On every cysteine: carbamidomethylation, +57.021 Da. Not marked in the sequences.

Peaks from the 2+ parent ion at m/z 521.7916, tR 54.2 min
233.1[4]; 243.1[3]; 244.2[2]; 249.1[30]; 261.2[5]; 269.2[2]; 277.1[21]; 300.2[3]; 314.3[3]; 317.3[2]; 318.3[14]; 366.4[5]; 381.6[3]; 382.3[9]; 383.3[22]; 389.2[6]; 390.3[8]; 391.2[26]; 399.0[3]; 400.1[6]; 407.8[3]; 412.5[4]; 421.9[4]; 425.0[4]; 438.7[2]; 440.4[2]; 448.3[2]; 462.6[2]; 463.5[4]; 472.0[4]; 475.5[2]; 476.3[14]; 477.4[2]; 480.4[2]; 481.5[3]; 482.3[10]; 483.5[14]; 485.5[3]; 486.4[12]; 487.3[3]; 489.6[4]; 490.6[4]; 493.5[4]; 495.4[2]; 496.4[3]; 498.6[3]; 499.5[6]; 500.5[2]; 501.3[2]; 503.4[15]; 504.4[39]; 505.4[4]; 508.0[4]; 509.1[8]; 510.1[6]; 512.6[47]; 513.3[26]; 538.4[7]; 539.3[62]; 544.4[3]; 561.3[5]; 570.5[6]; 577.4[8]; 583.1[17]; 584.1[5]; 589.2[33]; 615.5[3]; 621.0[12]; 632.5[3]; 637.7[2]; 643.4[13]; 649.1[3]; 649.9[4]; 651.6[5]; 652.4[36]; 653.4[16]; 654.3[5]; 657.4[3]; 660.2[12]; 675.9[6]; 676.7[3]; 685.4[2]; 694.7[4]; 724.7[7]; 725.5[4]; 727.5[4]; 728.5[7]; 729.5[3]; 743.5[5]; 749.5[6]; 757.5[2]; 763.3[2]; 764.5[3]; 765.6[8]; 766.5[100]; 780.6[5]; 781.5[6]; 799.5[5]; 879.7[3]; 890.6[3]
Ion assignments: y7 766.5, y5 539.3, parent-H2O++ 512.6, b4 504.4, y6 652.4, a2 249.1, b3 391.2, y3 383.3, b2 277.1, y6 isotope 653.4, a4 476.3, b6-NH3 643.4, b4-H2O 486.4, y4 482.3, y7-NH3 749.5, b5 561.3, b4 isotope 505.4, b5-NH3 544.4, b7-NH3 757.5, y2 269.2
Match: YLNLGVNNK[Label:13C(6)15N(2)]
Chance of being right: 0.50
Close rivals: YLNIGVNNK[Label:13C(6)15N(2)] (0.50)
Leucine and isoleucine cannot be told apart here.
Precursor neutral mass: 1041.569 Da

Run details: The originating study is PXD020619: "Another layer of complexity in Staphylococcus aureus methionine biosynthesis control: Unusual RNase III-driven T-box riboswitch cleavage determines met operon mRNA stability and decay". In terms of species, the sample is from Staphylococcus aureus subsp. aureus str. Newman. Enzyme: trypsin. Note that fragmentation was by CID. Fragments were measured at unit resolution, so match them within 0.5 m/z.